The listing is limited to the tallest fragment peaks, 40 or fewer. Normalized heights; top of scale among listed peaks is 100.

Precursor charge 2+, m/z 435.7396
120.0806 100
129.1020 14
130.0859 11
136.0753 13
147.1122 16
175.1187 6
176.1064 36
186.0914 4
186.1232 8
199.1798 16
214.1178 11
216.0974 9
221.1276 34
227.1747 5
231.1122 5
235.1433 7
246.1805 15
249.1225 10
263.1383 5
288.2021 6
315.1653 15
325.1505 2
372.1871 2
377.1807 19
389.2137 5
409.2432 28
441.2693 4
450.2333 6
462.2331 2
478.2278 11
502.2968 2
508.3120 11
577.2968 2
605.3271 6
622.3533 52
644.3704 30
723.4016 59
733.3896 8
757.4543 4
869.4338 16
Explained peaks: 147.1122 is y1 +K, 246.1805 is y2 +V, 409.2432 is y3 +Y, 508.3120 is y4 +V, 622.3533 is y5 +N, 723.4016 is y6 +T, 249.1225 is b2 +FT, 462.2331 is b4 +NV, 129.1020 is y1-18, 130.0859 is y1-17, 605.3271 is y5-17, 231.1122 is b2-18, 221.1276 is a2, 186.1232 is int NV-28, 214.1178 is int NV, 216.0974 is int TN, 235.1433 is int VY-28, 263.1383 is int VY, 315.1653 is int TNV, 377.1807 is int NVY, 478.2278 is int TNVY, 120.0806 is Imm-F, 136.0753 is Imm-Y
Ranking: {"FTNVYVK": "near certain, 99%"}
Formula: C42H63N9O11; Monoisotopic mass: 869.4647 Da; Bonds covered: 6 of 6; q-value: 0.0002; Neutral mass: 869.465 Da; Order taken from the database: none

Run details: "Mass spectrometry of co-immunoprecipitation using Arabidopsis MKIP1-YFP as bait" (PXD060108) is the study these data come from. The sample was taken from Arabidopsis thaliana. Conditions of this sample: strain: Col-0; extract: anti-YFP co-immunoprecipitate. The sample was digested using trypsin. The measurements were made on Q Exactive. The software merged each recognised isotope cluster into one peak at charge 1.